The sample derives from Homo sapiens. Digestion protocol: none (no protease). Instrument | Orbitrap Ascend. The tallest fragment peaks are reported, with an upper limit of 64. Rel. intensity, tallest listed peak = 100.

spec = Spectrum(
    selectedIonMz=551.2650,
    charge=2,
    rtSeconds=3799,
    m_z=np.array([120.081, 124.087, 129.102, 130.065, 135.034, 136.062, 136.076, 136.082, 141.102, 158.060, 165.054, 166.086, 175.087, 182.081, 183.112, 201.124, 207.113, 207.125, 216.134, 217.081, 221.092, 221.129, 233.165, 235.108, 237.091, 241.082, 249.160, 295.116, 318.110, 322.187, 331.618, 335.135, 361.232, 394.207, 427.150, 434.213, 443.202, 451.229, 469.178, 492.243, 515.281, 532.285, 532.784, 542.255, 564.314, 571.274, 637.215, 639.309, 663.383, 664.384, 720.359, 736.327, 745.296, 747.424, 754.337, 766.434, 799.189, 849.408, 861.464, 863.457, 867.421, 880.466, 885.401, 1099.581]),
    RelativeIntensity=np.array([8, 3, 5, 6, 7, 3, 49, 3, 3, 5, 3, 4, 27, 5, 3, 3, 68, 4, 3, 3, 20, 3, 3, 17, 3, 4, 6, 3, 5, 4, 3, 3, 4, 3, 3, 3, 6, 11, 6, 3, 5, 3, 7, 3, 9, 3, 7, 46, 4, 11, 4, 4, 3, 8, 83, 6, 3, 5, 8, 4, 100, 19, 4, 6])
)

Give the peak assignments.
{"y7": 867.421, "y6": 754.337, "a2": 207.113, "Y immonium": 136.076, "y5": 639.309, "b2": 235.108, "y3": 451.229, "F immonium": 120.081, "y7-18": 849.408, "y2": 322.187, "y1": 166.086, "y6-18": 736.327, "y7^2": 434.213, "p-18^2": 542.255}

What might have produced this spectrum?
AYLDSTERF (99%)